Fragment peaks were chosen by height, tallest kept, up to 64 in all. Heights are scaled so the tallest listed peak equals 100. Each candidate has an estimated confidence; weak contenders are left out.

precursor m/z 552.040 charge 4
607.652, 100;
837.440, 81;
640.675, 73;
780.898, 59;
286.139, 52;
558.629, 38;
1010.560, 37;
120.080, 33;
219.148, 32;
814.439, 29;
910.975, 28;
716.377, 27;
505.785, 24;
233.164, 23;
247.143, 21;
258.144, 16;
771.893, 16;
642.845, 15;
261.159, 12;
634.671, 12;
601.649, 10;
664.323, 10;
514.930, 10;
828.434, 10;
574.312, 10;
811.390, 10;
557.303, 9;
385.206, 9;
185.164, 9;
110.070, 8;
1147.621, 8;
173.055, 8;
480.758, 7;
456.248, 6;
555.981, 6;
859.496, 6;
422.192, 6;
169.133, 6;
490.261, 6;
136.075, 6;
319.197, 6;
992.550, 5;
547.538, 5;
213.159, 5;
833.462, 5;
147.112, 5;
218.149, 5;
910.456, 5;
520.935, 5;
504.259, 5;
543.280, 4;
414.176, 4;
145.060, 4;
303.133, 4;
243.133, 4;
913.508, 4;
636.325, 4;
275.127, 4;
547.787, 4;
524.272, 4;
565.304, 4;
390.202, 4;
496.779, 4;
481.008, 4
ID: DGIVFLEFHHPVGTVTHTAK
How sure: 99%
Mods: none
Chemical formula: C102H153N27O28
Backbone bonds with an ion: 15 of 19
Identified fragments:
607.652, 100 [y(16)+++];
837.440, 81 [y(15)++];
640.675, 73 [y(17)+++];
780.898, 59 [y(14)++];
286.139, 52 [b(3)];
558.629, 38 [y(15)+++];
1010.560, 37 [y(10)];
120.080, 33 [imm. F];
219.148, 32 [VF-CO internal];
814.439, 29 [y(8)];
910.975, 28 [y(16)++];
716.377, 27 [y(13)++];
505.785, 24 [y(10)++];
233.164, 23 [FL-CO internal];
247.143, 21 [VF internal];
258.144, 16 [a(3)];
771.893, 16 [y(14)-H2O++];
642.845, 15 [y(12)++];
261.159, 12 [FL internal];
634.671, 12 [n/a];
601.649, 10 [n/a];
664.323, 10 [n/a];
514.930, 10 [n/a];
828.434, 10 [y(15)-H2O++];
574.312, 10 [y(11)++];
811.390, 10 [n/a];
557.303, 9 [y(5)];
385.206, 9 [b(4)];
185.164, 9 [IV-CO internal];
110.070, 8 [imm. H];
1147.621, 8 [y(11)];
173.055, 8 [b(2)];
480.758, 7 [y(17)++++];
456.248, 6 [n/a];
555.981, 6 [n/a];
859.496, 6 [n/a];
422.192, 6 [FHH internal];
169.133, 6 [n/a];
490.261, 6 [n/a];
136.075, 6 [n/a];
319.197, 6 [y(3)];
992.550, 5 [y(10)-H2O];
547.538, 5 [parent-H2O++++];
213.159, 5 [IV internal];
833.462, 5 [n/a];
147.112, 5 [y(1)];
218.149, 5 [y(2)];
910.456, 5 [n/a];
520.935, 5 [y(14)+++];
504.259, 5 [n/a];
543.280, 4 [n/a];
414.176, 4 [EFH internal];
145.060, 4 [a(2)];
303.133, 4 [n/a];
243.133, 4 [LE internal];
913.508, 4 [y(9)];
636.325, 4 [n/a];
275.127, 4 [n/a];
547.787, 4 [parent-NH3++++];
524.272, 4 [n/a];
565.304, 4 [y(11)-H2O++];
390.202, 4 [FLE internal];
496.779, 4 [y(10)-H2O++];
481.008, 4 [y(17)++++ M+1]

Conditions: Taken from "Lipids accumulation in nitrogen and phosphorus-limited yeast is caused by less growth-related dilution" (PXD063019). Species in the dataset: Yarrowia lipolytica and Rhodotorula toruloides. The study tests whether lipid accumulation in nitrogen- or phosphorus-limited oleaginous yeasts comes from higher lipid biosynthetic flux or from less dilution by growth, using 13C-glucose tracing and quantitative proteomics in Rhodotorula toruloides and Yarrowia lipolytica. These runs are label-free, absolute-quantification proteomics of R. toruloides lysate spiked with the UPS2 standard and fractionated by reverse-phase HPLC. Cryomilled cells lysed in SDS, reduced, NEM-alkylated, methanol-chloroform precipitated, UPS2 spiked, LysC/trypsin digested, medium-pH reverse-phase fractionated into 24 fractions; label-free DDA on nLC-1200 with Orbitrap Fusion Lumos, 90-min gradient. Recorded for this sample: strain: IFO0880; material: cells; method: label-free data-dependent acquisition, Orbitrap Fusion Lumos. The protein sample was treated with trypsin for digestion. Note that fragmentation was by HCD.